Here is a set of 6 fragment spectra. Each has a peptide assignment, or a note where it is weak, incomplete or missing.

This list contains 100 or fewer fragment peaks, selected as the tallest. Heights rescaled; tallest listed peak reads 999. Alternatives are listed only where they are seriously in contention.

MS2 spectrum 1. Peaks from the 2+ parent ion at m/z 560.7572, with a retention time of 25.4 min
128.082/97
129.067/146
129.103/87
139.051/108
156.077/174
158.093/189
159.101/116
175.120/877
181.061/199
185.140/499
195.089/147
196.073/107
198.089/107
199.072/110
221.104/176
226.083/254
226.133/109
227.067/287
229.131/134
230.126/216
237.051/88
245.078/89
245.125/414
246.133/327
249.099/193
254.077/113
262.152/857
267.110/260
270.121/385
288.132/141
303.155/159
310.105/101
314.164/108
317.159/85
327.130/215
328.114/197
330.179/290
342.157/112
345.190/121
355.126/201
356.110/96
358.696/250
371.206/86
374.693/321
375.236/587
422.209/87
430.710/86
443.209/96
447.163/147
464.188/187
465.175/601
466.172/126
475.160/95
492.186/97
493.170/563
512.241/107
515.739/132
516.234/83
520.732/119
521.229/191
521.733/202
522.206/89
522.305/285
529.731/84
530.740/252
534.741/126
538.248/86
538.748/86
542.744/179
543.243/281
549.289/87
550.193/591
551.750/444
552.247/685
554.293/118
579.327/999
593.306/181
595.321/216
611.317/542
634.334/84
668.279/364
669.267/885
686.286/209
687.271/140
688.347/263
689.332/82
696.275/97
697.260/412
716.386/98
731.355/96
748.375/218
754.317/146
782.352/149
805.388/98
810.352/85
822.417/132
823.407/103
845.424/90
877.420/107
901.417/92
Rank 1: no confident match

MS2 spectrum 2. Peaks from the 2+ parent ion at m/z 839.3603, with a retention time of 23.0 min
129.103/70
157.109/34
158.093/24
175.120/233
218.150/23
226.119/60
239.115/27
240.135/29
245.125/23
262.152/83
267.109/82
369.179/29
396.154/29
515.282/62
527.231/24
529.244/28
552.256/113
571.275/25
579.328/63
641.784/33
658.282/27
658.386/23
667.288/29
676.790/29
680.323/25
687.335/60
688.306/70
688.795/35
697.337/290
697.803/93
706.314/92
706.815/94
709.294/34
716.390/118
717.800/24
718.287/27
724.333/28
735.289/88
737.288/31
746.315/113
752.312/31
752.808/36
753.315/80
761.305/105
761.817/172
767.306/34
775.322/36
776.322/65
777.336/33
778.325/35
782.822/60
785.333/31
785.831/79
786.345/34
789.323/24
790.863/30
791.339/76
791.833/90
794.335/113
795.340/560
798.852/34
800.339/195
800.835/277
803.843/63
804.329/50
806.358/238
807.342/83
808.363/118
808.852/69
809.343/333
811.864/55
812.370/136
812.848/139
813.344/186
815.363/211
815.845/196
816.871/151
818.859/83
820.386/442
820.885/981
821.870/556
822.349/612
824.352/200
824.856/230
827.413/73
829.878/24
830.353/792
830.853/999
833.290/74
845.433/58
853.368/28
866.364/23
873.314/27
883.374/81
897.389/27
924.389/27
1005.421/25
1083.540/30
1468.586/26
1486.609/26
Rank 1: HEERQDEHGFISR + a calcium ion in place of two protons (+37.947 Da) (site open) (good)
Peak identities: y1-H2O+ = 157.11, y1-NH3+ = 158.09, y1+ = 175.12, a2+ = 239.12, y2-NH3+ = 245.13, y2+ = 262.15, b2+ = 267.11, b3+ = 396.15, b4+ = 552.26, y5+ = 579.33, y10++ = 641.78, b5+ = 680.32, y11-NH3++ = 697.80, y11++ = 706.31, y11++ M+1 = 706.82, y6+ = 716.39, b12++ = 752.31, b12++ M+1 = 752.81, y12-H2O++ = 761.82, b6-H2O+ = 777.34, b6-NH3+ = 778.33, b6+ = 795.34, precursor-H2O++ = 830.35, precursor-NH3++ = 830.85, y7-NH3+ = 866.36, y7+ = 883.37

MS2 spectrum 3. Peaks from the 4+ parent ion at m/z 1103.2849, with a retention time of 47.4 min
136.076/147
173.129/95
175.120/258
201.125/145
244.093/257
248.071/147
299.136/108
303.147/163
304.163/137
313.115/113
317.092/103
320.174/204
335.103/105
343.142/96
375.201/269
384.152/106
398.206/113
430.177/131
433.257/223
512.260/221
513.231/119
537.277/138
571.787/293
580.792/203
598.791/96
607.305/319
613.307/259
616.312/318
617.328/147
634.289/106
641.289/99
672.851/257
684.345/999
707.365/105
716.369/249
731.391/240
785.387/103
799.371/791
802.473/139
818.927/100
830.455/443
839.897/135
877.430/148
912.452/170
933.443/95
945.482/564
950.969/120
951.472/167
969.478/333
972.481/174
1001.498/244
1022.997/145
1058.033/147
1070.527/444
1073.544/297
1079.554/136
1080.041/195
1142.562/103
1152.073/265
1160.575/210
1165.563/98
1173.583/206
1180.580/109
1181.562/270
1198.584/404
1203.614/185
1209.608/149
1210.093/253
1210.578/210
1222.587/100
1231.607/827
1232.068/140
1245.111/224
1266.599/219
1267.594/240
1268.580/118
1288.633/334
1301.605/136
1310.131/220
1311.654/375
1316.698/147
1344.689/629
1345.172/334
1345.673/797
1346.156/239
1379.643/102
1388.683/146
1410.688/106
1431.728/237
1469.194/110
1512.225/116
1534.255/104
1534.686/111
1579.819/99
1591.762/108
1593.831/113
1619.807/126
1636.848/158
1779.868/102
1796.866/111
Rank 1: YRLPSNVDQSALSC[+57.0215]SLSADGMLTFC[+57.0215]GPK[+43.0058]IQTGLDATHAER (good)
Peak identities: imm Y = 136.08, LS-CO internal = 173.13, y1+ = 175.12, LS internal = 201.13, DQ internal = 244.09, SC[+57.0215] internal = 248.07, PSN internal = 299.14, b2-NH3+ = 303.15, y2+ = 304.16, SC[+57.0215]S-H2O internal = 317.09, b2+ = 320.17, SC[+57.0215]S internal = 335.10, y3+ = 375.20, PSNV internal = 398.21, b3+ = 433.26, y4+ = 512.26, PSNVD internal = 513.23, b9++ = 537.28, b10-H2O++ = 571.79, b10++ = 580.79, b11-H2O++ = 607.31, y5+ = 613.31, b11++ = 616.31, PSNVDQ internal = 641.29, b12++ = 672.85, y6+ = 684.35, b13-H2O++ = 707.37, b13++ = 716.37, b6+ = 731.39, y7+ = 799.37, y15++ = 818.93, b7+ = 830.46, b15++ = 839.90, y8+ = 912.45, b8+ = 945.48, y9-H2O+ = 951.47, y9+ = 969.48, y17++ = 972.48, y18++ = 1023.00, y10+ = 1070.53, b9+ = 1073.54, y19++ = 1079.55, b10-H2O+ = 1142.56, b10+ = 1160.58, y21++ = 1173.58, y11-H2O+ = 1180.58, y11-NH3+ = 1181.56, y11+ = 1198.58, a11+ = 1203.61, y22-NH3++ = 1222.59, b11+ = 1231.61, y23++ = 1266.60, y24-NH3++ = 1301.61, y24++ = 1310.13, a12+ = 1316.70, b12+ = 1344.69, b13+ = 1431.73, y14+ = 1579.82, b14+ = 1591.76, y15-NH3+ = 1619.81, y15+ = 1636.85, y16-NH3+ = 1779.87, y16+ = 1796.87

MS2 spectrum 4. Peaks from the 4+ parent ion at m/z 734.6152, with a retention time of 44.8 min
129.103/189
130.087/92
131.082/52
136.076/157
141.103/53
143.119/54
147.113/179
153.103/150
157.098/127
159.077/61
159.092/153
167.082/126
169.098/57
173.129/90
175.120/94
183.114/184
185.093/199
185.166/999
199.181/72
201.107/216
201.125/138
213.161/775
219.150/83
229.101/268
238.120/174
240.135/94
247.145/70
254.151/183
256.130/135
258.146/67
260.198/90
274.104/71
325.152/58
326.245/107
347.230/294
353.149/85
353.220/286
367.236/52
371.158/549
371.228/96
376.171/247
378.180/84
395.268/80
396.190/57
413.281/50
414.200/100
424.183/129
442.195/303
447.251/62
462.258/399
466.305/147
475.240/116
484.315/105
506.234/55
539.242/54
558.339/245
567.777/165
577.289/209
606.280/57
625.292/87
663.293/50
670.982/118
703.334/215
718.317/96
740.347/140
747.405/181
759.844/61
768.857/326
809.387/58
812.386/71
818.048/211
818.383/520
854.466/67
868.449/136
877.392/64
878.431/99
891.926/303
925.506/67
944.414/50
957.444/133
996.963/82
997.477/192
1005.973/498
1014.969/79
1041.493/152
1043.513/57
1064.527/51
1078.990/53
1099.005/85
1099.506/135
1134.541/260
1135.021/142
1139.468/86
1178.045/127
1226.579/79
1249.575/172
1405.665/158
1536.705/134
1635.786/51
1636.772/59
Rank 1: VIISAPSADAPMFVMGVN[+0.9840]HEKYDN[+0.9840]SLK (firm)
Peak identities: y1-H2O+ = 129.10, y1-NH3+ = 130.09, SA-CO internal = 131.08, imm Y = 136.08, AP-CO internal = 141.10, y1+ = 147.11, GV internal = 157.10, SA internal = 159.08, PS-H2O internal = 167.08, AP internal = 169.10, IS-CO internal = 173.13, IS-H2O internal = 183.11, PS internal = 185.09, a2+ = 185.17, PM-CO internal = 201.11, IS internal = 201.13, b2+ = 213.16, FV-CO internal = 219.15, PM internal = 229.10, SAP-H2O internal = 238.12, EK-H2O internal = 240.14, FV internal = 247.15, SAP internal = 256.13, EK internal = 258.15, y2+ = 260.20, SAD internal = 274.10, b3+ = 326.25, y3+ = 347.23, PSAD internal = 371.16, PMF internal = 376.17, b4-H2O+ = 395.27, b4+ = 413.28, PSADA internal = 442.20, y4+ = 462.26, b5-H2O+ = 466.31, PMFV internal = 475.24, b5+ = 484.32, y9++ = 567.78, y5+ = 577.29, PMFVM internal = 606.28, y10++ = 625.29, y17+++ = 670.98, y12++ = 703.33, y6+ = 740.35, y13-H2O++ = 759.84, y13++ = 768.86, y14-H2O++ = 809.39, y22+++ = 818.05, y22+++ M+1 = 818.38, b9+ = 854.47, y7+ = 868.45, y15++ = 891.93, b10+ = 925.51, y16++ = 957.44, y17-H2O++ = 996.96, y17++ = 1005.97, y18++ = 1041.49, y19++ = 1099.01, y19++ M+1 = 1099.51, y9+ = 1134.54, y21++ = 1178.05, y22++ = 1226.58, y10+ = 1249.58, y12+ = 1405.67, y13+ = 1536.71, y14+ = 1635.79

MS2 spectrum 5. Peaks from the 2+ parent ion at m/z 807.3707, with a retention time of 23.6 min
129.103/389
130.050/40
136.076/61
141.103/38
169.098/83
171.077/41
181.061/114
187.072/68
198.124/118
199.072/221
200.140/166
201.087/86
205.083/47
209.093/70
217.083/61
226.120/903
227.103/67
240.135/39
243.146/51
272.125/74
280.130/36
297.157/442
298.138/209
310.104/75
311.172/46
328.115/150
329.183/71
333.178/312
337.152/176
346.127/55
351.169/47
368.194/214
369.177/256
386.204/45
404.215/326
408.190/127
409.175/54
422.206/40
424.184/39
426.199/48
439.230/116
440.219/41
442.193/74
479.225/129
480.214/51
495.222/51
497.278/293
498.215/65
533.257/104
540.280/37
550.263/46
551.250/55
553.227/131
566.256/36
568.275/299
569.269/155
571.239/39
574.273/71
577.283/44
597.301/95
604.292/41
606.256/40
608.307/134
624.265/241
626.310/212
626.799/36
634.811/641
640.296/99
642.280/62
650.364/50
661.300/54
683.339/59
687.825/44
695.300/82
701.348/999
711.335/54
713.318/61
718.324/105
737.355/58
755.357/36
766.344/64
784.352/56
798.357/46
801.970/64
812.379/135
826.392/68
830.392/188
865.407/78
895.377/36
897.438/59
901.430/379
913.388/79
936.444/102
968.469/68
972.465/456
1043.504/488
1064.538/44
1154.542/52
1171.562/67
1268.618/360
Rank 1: ESEPQAAAEPAEAKEG (firm)
Peak identities: PA-CO internal = 141.10, PA internal = 169.10, y2-H2O+ = 187.07, PQ-CO internal = 198.12, b2-H2O+ = 199.07, AK internal = 200.14, AE internal = 201.09, y2+ = 205.08, EP-H2O internal = 209.09, b2+ = 217.08, PQ internal = 226.12, EP internal = 227.10, AAE internal = 272.13, AEP-H2O internal = 280.13, PQA internal = 297.16, AEP internal = 298.14, EAK-H2O internal = 311.17, b3-H2O+ = 328.12, EAK internal = 329.18, y3+ = 333.18, b3+ = 346.13, PQAA internal = 368.19, AAEP internal = 369.18, y4-H2O+ = 386.20, y4+ = 404.22, EPQA internal = 426.20, PQAAA internal = 439.23, SEPQ internal = 442.19, y5+ = 533.26, b5-H2O+ = 553.23, PQAAAE internal = 568.28, b5+ = 571.24, y12-H2O++ = 577.28, y6+ = 604.29, b6-H2O+ = 624.27, y13++ = 634.81, b6+ = 642.28, y7-H2O+ = 683.34, b7-H2O+ = 695.30, y7+ = 701.35, b7+ = 713.32, b8-H2O+ = 766.34, b8+ = 784.35, y8-H2O+ = 812.38, y8+ = 830.39, b9-H2O+ = 895.38, y9+ = 901.43, b9+ = 913.39, y10+ = 972.47, y11+ = 1043.50, y12-NH3+ = 1154.54, y12+ = 1171.56, y13+ = 1268.62

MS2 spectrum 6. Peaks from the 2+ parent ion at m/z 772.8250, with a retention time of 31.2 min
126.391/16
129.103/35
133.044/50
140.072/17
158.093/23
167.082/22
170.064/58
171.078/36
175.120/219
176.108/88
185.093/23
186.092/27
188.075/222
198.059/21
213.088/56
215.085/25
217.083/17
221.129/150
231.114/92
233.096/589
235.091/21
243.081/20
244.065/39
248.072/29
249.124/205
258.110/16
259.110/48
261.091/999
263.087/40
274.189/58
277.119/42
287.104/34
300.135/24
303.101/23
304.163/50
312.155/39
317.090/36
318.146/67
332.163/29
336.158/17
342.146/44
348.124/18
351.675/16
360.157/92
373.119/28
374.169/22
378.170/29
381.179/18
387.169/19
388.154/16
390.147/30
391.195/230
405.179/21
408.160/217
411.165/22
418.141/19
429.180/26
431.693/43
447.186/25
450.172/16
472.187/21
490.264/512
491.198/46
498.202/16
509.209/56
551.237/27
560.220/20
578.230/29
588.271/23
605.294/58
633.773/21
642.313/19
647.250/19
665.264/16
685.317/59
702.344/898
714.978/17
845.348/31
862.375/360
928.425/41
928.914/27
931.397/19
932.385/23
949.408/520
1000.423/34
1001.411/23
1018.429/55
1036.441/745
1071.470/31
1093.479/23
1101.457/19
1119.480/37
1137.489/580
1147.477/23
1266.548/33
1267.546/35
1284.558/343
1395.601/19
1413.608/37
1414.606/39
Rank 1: MEFTSSC[+57.0215]PN[+0.9840]VSER (firm)
Peak identities: imm C(cam) = 133.04, y1-NH3+ = 158.09, y1+ = 175.12, PN[+0.9840]-CO internal = 185.09, PN[+0.9840] internal = 213.09, SE internal = 217.08, FT-CO internal = 221.13, FT-H2O internal = 231.11, a2+ = 233.10, b2-H2O+ = 243.08, SC[+57.0215] internal = 248.07, FT internal = 249.12, EF-H2O internal = 259.11, b2+ = 261.09, EF internal = 277.12, y2+ = 304.16, PN[+0.9840]V internal = 312.16, FTS-H2O internal = 318.15, FTS internal = 336.16, y6++ = 351.68, EFT-H2O internal = 360.16, C[+57.0215]PN[+0.9840] internal = 373.12, y3-NH3+ = 374.17, EFT internal = 378.17, b3-H2O+ = 390.15, y3+ = 391.20, b3+ = 408.16, y7++ = 431.69, C[+57.0215]PN[+0.9840]V internal = 472.19, y4+ = 490.26, b4-H2O+ = 491.20, b4+ = 509.21, b5-H2O+ = 578.23, y5+ = 605.29, y11-H2O++ = 633.77, b6-H2O+ = 665.26, y6-NH3+ = 685.32, y6+ = 702.34, y7-NH3+ = 845.35, y7+ = 862.38, y8-H2O+ = 931.40, y8-NH3+ = 932.39, y8+ = 949.41, y9-H2O+ = 1018.43, y9+ = 1036.44, y10-H2O+ = 1119.48, y10+ = 1137.49, y11-H2O+ = 1266.55, y11-H2O+ M+1 = 1267.55, y11+ = 1284.56, y12-H2O+ = 1395.60, y12+ = 1413.61, y12+ M+1 = 1414.61

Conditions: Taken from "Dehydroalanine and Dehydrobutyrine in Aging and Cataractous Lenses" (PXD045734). Source organism: Homo sapiens. Peptides were generated by digestion with trypsin. Mass spectrometer Q Exactive, fragmentation HCD.